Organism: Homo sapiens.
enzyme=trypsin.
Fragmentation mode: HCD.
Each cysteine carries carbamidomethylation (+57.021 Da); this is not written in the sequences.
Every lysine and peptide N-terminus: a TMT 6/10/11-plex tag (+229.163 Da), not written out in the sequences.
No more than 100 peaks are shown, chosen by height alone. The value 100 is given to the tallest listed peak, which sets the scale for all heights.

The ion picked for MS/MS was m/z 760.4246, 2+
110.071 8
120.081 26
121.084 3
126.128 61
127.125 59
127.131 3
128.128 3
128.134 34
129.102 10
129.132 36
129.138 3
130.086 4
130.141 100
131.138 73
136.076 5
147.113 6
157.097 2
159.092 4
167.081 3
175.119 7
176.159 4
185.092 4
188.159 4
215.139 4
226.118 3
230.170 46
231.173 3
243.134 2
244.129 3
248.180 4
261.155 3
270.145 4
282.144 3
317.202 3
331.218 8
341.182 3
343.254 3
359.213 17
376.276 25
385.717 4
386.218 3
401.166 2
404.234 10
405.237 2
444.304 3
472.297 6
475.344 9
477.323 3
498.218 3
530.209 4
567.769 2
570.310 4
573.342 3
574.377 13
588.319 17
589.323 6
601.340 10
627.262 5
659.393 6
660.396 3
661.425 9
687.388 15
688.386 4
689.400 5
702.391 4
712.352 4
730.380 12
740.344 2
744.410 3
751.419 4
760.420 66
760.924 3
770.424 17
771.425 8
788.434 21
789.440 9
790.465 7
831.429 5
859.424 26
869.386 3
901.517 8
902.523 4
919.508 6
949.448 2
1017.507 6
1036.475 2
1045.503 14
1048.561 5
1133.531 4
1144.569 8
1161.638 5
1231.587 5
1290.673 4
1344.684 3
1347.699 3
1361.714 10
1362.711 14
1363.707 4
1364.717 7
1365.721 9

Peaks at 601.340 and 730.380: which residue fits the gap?
A gap of 129.040 fits glutamate (E), residue mass 129.043.

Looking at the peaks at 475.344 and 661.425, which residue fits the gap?
The gap equals 186.081 and corresponds to tryptophan (W), which has a residue mass of 186.079.

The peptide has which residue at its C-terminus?
Lysine, symbol K.

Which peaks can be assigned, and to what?
376.276 -> y1, 475.344 -> y2, 661.425 -> y3, 790.465 -> y4, 919.508 -> y5, 1161.638 -> y7, 359.213 -> b1, 472.297 -> b2, 601.340 -> b3, 730.380 -> b4, 859.424 -> b5, 1045.503 -> b6, 1144.569 -> b7, 331.218 -> a1, 444.304 -> a2, 573.342 -> a3, 702.391 -> a4, 831.429 -> a5, 1017.507 -> a6, 751.419 -> p-H2O²⁺, 760.420 -> p²⁺, 159.092 -> Imm-W, 230.170 -> intact tag, 126.128 -> reporter ion, 127.125 -> reporter ion, 127.131 -> reporter ion, 128.128 -> reporter ion, 128.134 -> reporter ion, 129.132 -> reporter ion, 129.138 -> reporter ion, 130.141 -> reporter ion, 131.138 -> reporter ion, 231.173 -> intact tag 13C, 760.924 -> p²⁺ 13C

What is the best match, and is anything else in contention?
- ELEEEWVK - 99%